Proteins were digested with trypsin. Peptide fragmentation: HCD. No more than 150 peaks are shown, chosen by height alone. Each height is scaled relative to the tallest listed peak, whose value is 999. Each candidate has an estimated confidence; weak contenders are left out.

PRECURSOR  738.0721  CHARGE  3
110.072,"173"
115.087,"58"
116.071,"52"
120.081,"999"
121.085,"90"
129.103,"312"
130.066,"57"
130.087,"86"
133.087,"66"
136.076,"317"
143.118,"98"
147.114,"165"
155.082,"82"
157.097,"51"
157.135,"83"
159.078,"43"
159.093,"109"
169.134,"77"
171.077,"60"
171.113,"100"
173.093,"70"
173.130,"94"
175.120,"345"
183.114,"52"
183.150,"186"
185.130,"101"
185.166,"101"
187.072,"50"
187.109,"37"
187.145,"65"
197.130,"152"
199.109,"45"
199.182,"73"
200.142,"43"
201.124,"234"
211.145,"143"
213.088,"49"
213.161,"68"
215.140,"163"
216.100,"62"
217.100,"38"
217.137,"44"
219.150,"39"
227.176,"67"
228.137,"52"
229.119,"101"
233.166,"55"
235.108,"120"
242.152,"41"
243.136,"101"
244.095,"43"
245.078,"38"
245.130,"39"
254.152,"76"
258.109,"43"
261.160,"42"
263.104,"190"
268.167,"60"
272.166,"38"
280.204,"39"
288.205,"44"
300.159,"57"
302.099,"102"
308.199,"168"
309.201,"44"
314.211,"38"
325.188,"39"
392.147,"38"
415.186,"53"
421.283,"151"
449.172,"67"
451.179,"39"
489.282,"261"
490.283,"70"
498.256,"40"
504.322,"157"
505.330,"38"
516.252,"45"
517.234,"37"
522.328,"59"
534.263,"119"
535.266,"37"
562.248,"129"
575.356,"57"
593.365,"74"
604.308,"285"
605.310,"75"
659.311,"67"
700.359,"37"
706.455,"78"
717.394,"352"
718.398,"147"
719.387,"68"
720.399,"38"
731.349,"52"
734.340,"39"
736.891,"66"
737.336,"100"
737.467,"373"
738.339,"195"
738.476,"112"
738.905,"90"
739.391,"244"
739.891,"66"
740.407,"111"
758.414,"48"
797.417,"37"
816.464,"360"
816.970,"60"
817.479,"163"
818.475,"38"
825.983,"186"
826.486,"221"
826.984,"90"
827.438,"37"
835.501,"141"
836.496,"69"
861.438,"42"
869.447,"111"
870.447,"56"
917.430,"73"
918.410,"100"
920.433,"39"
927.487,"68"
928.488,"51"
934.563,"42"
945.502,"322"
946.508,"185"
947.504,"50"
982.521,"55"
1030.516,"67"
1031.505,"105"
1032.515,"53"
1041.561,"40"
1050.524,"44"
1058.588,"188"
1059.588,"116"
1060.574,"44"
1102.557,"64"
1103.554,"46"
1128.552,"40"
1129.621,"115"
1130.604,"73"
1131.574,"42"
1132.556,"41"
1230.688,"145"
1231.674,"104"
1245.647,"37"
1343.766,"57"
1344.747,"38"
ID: FDEGLPPILTALEVLDNSIR 0.90
Modifications: none
Calculated mass: 2211.1787 Da
Cleavages seen: 16 of 19
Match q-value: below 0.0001
Stretches of unproven order: F1-D2, P7-I8, N17-S18
Matched peaks: y1 (175.120); y2 (288.205); y4 (489.282); y5 (604.308); y6 (717.394); y7 (816.464); y8 (945.502); y9 (1058.588); y10 (1129.621); y11 (1230.688); y12 (1343.766); y15 2+ (825.983); b2 (263.104); b3 (392.147); b4 (449.172); b5 (562.248); b6 (659.311); b8 (869.447); b9 (982.521); y6-NH3 (700.359); y8-H2O (927.487); y9-NH3 (1041.561); y15-NH3 2+ (817.479); a2 (235.108); a5 (534.263); int(GLP) (268.167); int(EGL) (300.159); int(DEG) (302.099); int(LPP) (308.199); int(DEGL) (415.186); int(LPPI) (421.283); immonium F (120.081); immonium F isotope (121.085); int(LPP) isotope (309.201); y4 isotope (490.283); a5 isotope (535.266); y5 isotope (605.310); y6 isotope (718.398); y15 2+ isotope (826.486); y15 2+ 2nd isotope (826.984); b8 isotope (870.447); y8-H2O isotope (928.488); y8 isotope (946.508); y8 2nd isotope (947.504); y9 isotope (1059.588)